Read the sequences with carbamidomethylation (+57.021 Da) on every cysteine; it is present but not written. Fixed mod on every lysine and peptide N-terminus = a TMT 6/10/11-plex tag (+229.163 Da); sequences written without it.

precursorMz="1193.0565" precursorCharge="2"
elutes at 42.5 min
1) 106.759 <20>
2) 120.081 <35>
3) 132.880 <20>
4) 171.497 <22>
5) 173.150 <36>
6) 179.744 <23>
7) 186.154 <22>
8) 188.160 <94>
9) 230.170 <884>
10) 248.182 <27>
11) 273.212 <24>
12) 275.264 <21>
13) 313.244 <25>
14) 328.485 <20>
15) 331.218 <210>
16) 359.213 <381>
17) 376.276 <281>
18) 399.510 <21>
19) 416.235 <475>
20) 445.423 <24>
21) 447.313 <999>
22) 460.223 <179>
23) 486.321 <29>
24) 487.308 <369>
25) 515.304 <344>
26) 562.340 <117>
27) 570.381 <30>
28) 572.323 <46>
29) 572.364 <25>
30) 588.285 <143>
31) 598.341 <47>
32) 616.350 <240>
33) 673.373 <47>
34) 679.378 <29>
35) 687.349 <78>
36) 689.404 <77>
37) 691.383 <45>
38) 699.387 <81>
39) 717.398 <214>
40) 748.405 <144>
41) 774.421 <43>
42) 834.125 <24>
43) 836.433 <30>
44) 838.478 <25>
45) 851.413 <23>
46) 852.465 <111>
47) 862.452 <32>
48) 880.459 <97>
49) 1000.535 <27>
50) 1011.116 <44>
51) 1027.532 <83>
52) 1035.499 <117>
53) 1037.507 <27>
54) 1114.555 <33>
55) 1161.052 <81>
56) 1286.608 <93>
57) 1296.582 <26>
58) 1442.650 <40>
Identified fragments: 376.276 [y1] | 447.313 [y2] | 562.340 [y3] | 691.383 [y4] | 359.213 [b1] | 416.235 [b2] | 515.304 [b3] | 616.350 [b4] | 717.398 [b5] | 880.459 [b6] | 1027.532 [b7] | 1114.555 [b8] | 1286.608 [b10] | 673.373 [y4-H2O] | 774.421 [y5-CH4SO] | 1035.499 [y7-CH4SO] | 598.341 [b4-H2O] | 699.387 [b5-H2O] | 862.452 [b6-H2O] | 331.218 [a1] | 487.308 [a3] | 689.404 [a5] | 852.465 [a6] | 1161.052 [prec-CH4SO++] | 120.081 [imm. F] | 230.170 [cleaved tag]
Possible sequences:
1. EGVTTYFSGDCTM(ox)EDAK | 0.99
PTMs: oxidation on M13 | Formula: C95[13C]8H159N21[15N]2O37S2 | Monoisotopic mass: 2384.0918 Da | Error: +2.8 ppm | Cleavages seen: 13 of 16 | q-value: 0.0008 | Observed mass: 2384.098 Da | Residues the ladder does not order: G9-D10, C11-M13

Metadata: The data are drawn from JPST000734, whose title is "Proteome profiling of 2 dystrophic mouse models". Taxonomy: Mus musculus. Recorded for this sample: strain: C57BL/6 background; material: tibialis anterior muscle; health: mixed: healthy and Duchenne muscular dystrophy models; time: 80 weeks of age; multiplexed genotypes: wild type, mdx, mdx52 (3 mice each); fraction: IEF fraction 10. The proteins had been digested by trypsin. Acquisition details: instrument Q Exactive, fragmentation HCD.